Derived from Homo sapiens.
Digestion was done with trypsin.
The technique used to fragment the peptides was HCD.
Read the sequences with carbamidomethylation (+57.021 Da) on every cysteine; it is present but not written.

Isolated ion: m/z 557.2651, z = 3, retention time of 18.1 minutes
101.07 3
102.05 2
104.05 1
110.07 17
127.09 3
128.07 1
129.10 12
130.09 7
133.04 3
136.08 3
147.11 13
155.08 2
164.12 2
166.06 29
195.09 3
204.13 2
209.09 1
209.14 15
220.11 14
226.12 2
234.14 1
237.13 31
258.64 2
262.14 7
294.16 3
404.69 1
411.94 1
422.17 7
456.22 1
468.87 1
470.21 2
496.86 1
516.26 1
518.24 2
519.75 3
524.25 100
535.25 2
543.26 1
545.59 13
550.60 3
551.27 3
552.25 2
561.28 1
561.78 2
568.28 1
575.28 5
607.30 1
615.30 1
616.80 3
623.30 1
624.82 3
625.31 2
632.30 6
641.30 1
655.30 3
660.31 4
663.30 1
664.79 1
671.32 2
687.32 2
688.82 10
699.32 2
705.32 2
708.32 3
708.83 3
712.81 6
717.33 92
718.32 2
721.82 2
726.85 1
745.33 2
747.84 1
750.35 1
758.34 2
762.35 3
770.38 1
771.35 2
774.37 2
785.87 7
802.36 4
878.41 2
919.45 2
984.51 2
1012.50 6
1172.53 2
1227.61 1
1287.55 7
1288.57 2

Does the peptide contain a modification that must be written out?
No.

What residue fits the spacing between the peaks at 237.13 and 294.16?
A residue mass of 57.02, that of glycine (G), matches the observed gap of 57.03.

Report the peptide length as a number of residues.
16 residues long.

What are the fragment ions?
Q immonium at 101.07, M immonium at 104.05, H immonium at 110.07, y(1)-H2O at 129.10, y(1)-NH3 at 130.09, C(cam) immonium at 133.04, y(1) at 147.11, internal HG at 195.09, a(2) at 209.14, b(2) at 237.13, y(2) at 262.14, b(3) at 294.16, y(3) at 422.17, b(11)++ at 519.75, y(15)+++ at 524.25, y(4) at 535.25, precursor-H2O+++ at 551.27, b(7) at 552.25, b(12)++ at 568.28, y(11)++ at 616.80, b(13)++ at 624.82, y(5) at 632.30, y(12)++ at 660.31, y(13)++ at 688.82, y(14)-H2O++ at 708.32, y(14)-NH3++ at 708.83, y(14)++ at 717.33, y(6)-H2O at 745.33, b(15)++ at 762.35, y(15)++ at 785.87, y(7) at 919.45

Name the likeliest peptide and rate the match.
VHGGSGGAQRMPLCDK (99%)